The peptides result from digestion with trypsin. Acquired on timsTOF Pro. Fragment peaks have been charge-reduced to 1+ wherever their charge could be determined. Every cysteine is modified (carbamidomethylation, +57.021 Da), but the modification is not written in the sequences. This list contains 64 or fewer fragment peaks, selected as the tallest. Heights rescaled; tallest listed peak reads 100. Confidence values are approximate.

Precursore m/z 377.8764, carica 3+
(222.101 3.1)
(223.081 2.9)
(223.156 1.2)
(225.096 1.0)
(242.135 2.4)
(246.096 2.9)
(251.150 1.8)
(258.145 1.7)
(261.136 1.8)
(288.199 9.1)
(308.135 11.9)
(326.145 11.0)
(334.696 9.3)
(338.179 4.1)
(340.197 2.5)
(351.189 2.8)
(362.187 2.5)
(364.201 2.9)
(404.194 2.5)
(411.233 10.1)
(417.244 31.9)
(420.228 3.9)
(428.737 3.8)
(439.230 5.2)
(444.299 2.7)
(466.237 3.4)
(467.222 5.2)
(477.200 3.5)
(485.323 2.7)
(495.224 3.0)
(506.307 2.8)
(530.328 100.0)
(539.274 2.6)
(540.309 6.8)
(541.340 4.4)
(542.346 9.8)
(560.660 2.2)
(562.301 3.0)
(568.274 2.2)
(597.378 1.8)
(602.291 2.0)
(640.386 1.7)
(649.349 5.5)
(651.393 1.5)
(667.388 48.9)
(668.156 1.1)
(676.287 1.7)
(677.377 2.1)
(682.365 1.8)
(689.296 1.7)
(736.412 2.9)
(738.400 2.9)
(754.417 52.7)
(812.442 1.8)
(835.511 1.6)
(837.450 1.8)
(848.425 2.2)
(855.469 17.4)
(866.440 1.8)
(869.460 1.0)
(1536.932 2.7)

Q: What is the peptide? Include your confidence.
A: YLTSHLEIR
P(correct): 0.99

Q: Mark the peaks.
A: 223.16 = int. HL-28, 225.10 = int. SH, 251.15 = int. HL, 288.20 = y_2, 308.14 = int. TSH-18, 326.15 = int. TSH, 338.18 = int. SHL, 417.24 = y_3, 439.23 = int. LTSH, 467.22 = int. SHLE, 530.33 = y_4, 602.29 = b_5, 667.39 = y_5, 736.41 = y_6-18, 754.42 = y_6, 837.45 = y_7-18, 855.47 = y_7

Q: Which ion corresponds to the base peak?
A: Ion y_4 is the peak at m/z 530.328: the last 4 residues (LEIR), charge 1+.